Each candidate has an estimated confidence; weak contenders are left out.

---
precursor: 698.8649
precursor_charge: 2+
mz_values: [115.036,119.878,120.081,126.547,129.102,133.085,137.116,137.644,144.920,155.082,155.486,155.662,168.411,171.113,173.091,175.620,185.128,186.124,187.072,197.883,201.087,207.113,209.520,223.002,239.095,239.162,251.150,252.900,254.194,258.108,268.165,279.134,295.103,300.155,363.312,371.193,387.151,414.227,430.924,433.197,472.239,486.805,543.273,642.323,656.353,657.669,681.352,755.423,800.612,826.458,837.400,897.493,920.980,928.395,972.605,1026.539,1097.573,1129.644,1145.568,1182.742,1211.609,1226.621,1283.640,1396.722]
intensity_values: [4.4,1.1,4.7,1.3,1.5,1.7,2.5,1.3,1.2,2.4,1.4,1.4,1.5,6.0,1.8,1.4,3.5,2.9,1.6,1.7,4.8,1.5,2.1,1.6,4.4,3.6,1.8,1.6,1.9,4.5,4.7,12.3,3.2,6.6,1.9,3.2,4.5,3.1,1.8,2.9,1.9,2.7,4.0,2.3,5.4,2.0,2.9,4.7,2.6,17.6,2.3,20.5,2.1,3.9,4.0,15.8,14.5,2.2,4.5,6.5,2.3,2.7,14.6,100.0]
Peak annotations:
- 137.116: y1-H2O
- 171.113: b2
- 258.108: int GEA
- 300.155: b3
- 371.193: b4
- 387.151: int GEAE
- 414.227: y4
- 543.273: y5
- 642.323: y13^2
- 656.353: y6
- 755.423: y7
- 826.458: y8
- 897.493: y9
- 1026.539: y10
- 1097.573: y11
- 1226.621: y12
- 1283.640: y13
- 1396.722: parent
Top hit: IGEAEAAVIEAMGK[+8.0142], 99%
Modified residues: a heavy SILAC label on K14
Elemental formula: C53[13C]6H101N13[15N]2O21S
Mass error: -0.5 ppm
Bond coverage: 10 of 13
Observed mass: 1395.715 Da
Order not shown by the fragments: A11-K14

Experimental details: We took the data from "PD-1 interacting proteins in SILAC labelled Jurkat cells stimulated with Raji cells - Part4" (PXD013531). Origin (species): Homo sapiens. Experimental condition: strain: Jurkat T cells with heavy-labelled Raji B cells; material: PD-1-OST affinity-purified complexes from cell lysate; extract: Strep-Tactin affinity purification. The sample was digested using trypsin. The mass spectrometer used for acquisition was Orbitrap Fusion Lumos. Fragment m/z values are singly charged equivalents where a charge could be assigned, and as recorded otherwise.